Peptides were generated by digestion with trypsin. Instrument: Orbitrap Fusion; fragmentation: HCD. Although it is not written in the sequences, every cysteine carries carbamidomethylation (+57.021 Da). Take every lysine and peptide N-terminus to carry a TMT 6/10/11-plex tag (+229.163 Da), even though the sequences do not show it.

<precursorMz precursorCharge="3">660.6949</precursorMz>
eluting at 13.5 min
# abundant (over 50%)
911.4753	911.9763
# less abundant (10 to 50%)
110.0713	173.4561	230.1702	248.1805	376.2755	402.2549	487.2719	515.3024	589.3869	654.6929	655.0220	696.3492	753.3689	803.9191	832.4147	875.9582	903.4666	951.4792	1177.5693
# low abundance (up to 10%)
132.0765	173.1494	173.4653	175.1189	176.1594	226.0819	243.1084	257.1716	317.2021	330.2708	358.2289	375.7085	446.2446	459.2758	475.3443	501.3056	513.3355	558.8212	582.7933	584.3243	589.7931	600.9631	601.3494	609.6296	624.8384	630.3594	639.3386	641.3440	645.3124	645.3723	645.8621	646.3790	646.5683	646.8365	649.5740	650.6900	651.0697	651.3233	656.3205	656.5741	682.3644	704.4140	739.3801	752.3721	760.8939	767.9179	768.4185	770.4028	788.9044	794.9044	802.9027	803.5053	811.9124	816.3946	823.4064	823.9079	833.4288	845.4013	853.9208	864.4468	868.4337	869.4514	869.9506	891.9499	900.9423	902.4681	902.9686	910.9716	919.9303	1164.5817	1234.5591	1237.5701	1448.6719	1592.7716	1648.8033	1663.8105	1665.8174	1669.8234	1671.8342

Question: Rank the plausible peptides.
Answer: SEKPESCDNVK [very strong]

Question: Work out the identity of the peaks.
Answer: 230.1702 is intact tag, 655.0220 is p-NH3^3, 376.2755 is y1, 696.3492 is b8^2, 589.3869 is y3, 515.3024 is b5^2, 753.3689 is b9^2, 1177.5693 is y8, 951.4792 is y6, 402.2549 is b3^2, 654.6929 is p-H2O^3, 802.9027 is b10^2, 768.4185 is y9^2 M+1, 767.9179 is y9^2, 864.4468 is y5, 704.4140 is y4, 446.2446 is b2, 475.3443 is y2, 317.2021 is b1, 558.8212 is b6^2, 803.5053 is b3